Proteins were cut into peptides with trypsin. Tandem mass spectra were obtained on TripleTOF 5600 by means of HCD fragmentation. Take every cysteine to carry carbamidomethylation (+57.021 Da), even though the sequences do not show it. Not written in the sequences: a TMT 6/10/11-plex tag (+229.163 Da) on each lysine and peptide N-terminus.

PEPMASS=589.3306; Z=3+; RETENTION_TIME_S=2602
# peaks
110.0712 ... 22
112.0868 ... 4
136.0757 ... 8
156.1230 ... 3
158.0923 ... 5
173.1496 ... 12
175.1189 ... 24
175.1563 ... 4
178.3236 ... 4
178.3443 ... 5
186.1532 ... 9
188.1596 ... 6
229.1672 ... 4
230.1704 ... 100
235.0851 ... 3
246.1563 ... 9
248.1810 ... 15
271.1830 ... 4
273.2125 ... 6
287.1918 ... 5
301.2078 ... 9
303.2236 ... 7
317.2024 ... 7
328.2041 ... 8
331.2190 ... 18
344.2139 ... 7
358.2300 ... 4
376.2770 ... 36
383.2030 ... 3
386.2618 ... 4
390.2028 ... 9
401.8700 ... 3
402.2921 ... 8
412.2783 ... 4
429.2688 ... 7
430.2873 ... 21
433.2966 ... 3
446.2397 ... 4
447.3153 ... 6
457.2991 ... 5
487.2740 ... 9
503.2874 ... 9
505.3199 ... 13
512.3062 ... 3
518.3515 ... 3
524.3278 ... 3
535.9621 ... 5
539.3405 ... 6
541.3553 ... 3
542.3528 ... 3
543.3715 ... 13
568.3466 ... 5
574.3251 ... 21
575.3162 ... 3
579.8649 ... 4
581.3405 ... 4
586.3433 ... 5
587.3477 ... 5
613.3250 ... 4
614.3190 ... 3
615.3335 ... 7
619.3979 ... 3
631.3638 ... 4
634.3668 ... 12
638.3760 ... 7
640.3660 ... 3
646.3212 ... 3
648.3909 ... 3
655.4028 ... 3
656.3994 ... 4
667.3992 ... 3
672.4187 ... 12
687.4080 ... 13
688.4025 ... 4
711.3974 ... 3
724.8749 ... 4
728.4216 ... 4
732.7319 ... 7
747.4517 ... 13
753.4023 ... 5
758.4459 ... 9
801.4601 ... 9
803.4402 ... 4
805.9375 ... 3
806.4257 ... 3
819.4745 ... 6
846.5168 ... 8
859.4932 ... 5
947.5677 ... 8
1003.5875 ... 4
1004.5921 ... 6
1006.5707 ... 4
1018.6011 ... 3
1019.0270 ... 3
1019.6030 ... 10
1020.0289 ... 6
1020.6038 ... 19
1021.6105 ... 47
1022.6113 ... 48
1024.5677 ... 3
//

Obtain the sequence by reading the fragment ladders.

Precursor m/z = 589.3306, charge = 3+, neutral mass = 1764.970 Da.

Starting from water plus a proton (19.018), the y series reads from the C-terminus:
y1 175.1189: +156.1011 = R
y2 331.2190: +156.1001 = R
y4 541.3553: +210.1363 = perhaps L/I + P (order unknown)
y5 655.4028: +114.0475 = N
Between the last y ion and the whole peptide (MH+): 1110.57 = a stretch that the mass alone does not identify

In the b series, reading runs from the N-terminus and begins at a proton (1.007):
b1 390.2028: +389.1955 = C(+57.02) with the terminal +229.16
b2 503.2874: +113.0846 = L/I
b3 574.3251: +71.0377 = A
b4 687.4080: +113.0829 = L/I
b5 758.4459: +71.0379 = A
b6 859.4932: +101.0473 = T

From b 859.4932, y 655.4028 and the neutral mass: 252.09 = perhaps D + H (order unknown)

What the steps support is CLALAT[252.09 Da]N[210.1363 Da]RR; they leave the rest open. L is written for L/I.

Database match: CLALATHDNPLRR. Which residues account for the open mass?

HD accounts for the 252.09 gap (calc. 252.086).
PL accounts for the 210.1363 gap (calc. 210.137).
Peptide mass: 1764.962 Da (calculated).

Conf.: very high
Annotation: 175.1189 [y(1) +R], 331.2190 [y(2) +R], 541.3553 [y(4) +PL], 271.1830 [y(4)++], 655.4028 [y(5) +N], 328.2041 [y(5)++], 390.2028 [b(1) +C], 503.2874 [b(2) +L], 574.3251 [b(3) +A], 687.4080 [b(4) +L], 758.4459 [b(5) +A], 859.4932 [b(6) +T], 158.0923 [y(1)-NH3], 524.3278 [y(4)-NH3], 638.3760 [y(5)-NH3], 753.4023 [y(6)-NH3], 110.0712 [imm. H], 112.0868 [imm. R-NH3], 230.1704 [intact tag]